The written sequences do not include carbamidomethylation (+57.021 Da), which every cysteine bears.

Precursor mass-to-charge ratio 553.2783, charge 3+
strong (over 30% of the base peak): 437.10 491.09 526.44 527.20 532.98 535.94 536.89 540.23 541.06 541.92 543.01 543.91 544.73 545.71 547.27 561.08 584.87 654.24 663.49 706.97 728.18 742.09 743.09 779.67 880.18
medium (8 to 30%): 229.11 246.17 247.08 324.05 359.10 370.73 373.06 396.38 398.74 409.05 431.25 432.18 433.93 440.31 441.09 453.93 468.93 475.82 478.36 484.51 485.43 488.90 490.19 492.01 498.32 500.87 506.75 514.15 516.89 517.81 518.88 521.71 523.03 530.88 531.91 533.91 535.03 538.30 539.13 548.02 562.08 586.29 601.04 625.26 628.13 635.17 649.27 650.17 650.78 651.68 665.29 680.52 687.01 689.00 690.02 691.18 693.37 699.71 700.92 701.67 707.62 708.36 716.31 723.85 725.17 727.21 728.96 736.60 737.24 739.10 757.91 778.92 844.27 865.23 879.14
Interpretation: NAGPEDLVATEAMLAR
Assignment confidence: almost certain
Modifications: none | Formula: C69H116N20O25S | Theoretical neutral mass: 1656.8141 Da | Precursor error: -0.6 ppm | Precursor neutral mass: 1656.813 Da
Annotation: 246.17 [y2+]; 359.10 [y3+]; 490.19 [y4+]; 561.08 [y5+]; 708.36 [y13++]; 398.74 [b8++]; 584.87 [b12++]; 706.97 [b14++]; 547.27 [precursor-H2O+++]; 562.08 [y5+ isotope]

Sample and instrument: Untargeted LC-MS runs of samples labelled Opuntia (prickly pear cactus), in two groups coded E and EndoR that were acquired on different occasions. Proteins were proteolysed with trypsin. The peptide ions were fragmented by CID. Fragment tolerance: 0.5 m/z.